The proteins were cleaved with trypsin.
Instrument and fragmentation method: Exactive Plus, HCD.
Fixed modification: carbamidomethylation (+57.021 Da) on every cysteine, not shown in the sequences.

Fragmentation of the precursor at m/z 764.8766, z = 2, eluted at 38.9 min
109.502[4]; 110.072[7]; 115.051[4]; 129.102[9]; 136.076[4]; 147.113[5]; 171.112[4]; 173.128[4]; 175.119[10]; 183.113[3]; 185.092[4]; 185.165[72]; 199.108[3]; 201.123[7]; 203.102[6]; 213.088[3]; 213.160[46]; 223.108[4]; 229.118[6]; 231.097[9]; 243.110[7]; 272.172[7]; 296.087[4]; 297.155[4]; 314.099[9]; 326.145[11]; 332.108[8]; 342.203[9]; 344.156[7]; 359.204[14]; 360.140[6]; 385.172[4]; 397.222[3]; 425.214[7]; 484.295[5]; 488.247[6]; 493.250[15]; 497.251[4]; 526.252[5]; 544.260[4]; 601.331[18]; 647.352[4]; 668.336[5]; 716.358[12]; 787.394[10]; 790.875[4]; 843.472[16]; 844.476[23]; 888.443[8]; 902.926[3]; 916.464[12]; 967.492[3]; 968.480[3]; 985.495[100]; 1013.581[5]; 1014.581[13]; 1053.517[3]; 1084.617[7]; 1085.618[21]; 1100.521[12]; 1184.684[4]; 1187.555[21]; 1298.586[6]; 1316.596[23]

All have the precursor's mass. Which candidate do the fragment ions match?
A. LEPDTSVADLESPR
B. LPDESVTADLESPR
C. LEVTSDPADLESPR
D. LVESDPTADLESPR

D fits best. Matched b and y fragment ions: 7 for A, 8 for B, 9 for C and 16 for D.

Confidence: 0.99
Annotated peaks: 175.119 y1+ +R | 272.172 y2+ +P | 359.204 y3+ +S | 488.247 y4+ +E | 601.331 y5+ +L | 716.358 y6+ +D | 787.394 y7+ +A | 888.443 y8+ +T | 985.495 y9+ +P | 493.250 y9++ | 1100.521 y10+ +D | 1187.555 y11+ +S | 1316.596 y12+ +E | 213.160 b2+ +LV | 342.203 b3+ +E | 544.260 b5+ +SD | 967.492 y9-H2O+ | 1298.586 y12-H2O+ | 526.252 b5-H2O+ | 185.165 a2+ | 171.112 int(PT-CO) | 185.092 int(SP) | 199.108 int(PT) | 201.123 int(VE-CO) | 213.088 int(DP) | 229.118 int(VE) | 314.099 int(ESD-H2O) | 332.108 int(ESD) | 385.172 int(DPTA)
Another precursor seems to contribute: GGQTVAGIPVYHTVK (2+, m/z 763.92): 115.051 b2+ | 147.113 y1+ | 243.110 b3+ | 344.156 b4+ | 647.352 y5+ | 843.472 y7+ | 1013.581 y9+ | 1084.617 y10+